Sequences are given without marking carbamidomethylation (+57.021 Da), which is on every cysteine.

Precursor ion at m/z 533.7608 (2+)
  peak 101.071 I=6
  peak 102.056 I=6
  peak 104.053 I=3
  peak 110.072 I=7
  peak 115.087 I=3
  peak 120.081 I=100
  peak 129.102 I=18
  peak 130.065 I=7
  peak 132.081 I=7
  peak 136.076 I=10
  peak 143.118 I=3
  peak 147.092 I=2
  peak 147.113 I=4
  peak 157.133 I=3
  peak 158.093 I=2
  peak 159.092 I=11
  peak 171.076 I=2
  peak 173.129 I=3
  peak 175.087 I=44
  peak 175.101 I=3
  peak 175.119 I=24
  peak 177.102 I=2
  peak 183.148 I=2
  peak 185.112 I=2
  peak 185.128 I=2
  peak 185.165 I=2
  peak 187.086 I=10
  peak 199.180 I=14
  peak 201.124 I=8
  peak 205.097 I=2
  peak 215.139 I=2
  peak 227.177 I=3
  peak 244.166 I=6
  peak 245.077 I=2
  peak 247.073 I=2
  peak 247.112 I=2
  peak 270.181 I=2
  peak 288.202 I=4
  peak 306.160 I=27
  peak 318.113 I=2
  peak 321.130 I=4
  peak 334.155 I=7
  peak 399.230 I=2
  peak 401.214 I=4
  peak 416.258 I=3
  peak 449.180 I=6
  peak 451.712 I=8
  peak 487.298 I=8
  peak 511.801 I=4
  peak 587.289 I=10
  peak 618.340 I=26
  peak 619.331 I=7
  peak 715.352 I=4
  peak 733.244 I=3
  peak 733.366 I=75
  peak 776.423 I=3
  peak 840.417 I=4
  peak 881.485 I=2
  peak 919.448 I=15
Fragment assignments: y1+ +R at 175.119, y2+ +L at 288.202, y3+ +Q at 416.258, y4+ +A at 487.298, y5+ +M at 618.340, y6+ +D at 733.366, y7+ +W at 919.448, b2+ +FW at 334.155, b3+ +D at 449.180, y1-NH3+ at 158.093, y3-NH3+ at 399.230, y6-H2O+ at 715.352, y7-NH3++ at 451.712, a2+ at 306.160, DM internal at 247.073, DMA internal at 318.113, imm(Q) at 101.071, imm(M) at 104.053, imm(F) at 120.081, imm(W) at 159.092
Peptide call: FWDMAQLR [very strong, 99%]
Modified residues: none
Formula: C49H71N13O12S
Bonds covered: 7 of 7
Protein: WD repeat-containing protein 55 (WDR55, Q9H6Y2)
Residues: 321-328
Measured neutral mass: 1065.507 Da
Order taken from the database: none

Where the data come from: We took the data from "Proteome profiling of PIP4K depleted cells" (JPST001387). Taxonomy: Homo sapiens. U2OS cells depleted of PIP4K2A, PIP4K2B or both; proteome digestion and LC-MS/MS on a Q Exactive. Sample conditions: strain: U2OS; material: cells. Peptides were generated by digestion with trypsin. The experiment used Q Exactive as its mass spectrometer.